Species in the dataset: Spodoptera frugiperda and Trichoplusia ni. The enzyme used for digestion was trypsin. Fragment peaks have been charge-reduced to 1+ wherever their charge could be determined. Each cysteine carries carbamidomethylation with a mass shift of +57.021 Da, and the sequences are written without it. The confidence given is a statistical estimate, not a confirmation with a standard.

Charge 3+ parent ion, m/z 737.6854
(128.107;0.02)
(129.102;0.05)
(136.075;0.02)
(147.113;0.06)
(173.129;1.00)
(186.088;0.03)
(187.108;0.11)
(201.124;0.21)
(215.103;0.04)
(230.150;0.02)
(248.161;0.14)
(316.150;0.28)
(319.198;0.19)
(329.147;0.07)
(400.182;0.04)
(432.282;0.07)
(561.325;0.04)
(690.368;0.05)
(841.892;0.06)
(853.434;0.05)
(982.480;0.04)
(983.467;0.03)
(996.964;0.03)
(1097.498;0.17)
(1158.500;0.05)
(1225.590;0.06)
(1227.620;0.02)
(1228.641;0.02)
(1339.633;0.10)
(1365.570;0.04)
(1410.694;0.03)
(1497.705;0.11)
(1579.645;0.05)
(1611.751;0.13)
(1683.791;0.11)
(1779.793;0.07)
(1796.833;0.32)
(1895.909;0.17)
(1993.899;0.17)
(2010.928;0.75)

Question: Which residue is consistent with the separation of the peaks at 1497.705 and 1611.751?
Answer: Taking the difference yields 114.046, in agreement with asparagine (N), residue mass 114.043.

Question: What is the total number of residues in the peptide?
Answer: Residue count: 20.

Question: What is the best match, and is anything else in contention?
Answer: SIDVNANSANKDEYEEIATK
Estimated confidence: almost certain, 99%

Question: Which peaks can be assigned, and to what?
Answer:
y1-H2O: 129.102
imm. Y: 136.075
y1: 147.113
a2: 173.129
NA internal: 186.088
DV-CO internal: 187.108
b2: 201.124
DV internal: 215.103
y2-H2O: 230.150
y2: 248.161
b3: 316.150
y3: 319.198
DVN internal: 329.147
DVNA internal: 400.182
y4: 432.282
y5: 561.325
y6: 690.368
y15^2+: 841.892
y7: 853.434
y8: 982.480
y18-H2O^2+: 996.964
y9: 1097.498
y10: 1225.590
y11: 1339.633
y12: 1410.694
y13: 1497.705
y14: 1611.751
b16: 1779.793
y16: 1796.833
y17: 1895.909
y18-NH3: 1993.899
y18: 2010.928

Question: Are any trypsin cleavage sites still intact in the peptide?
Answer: 1, after K11.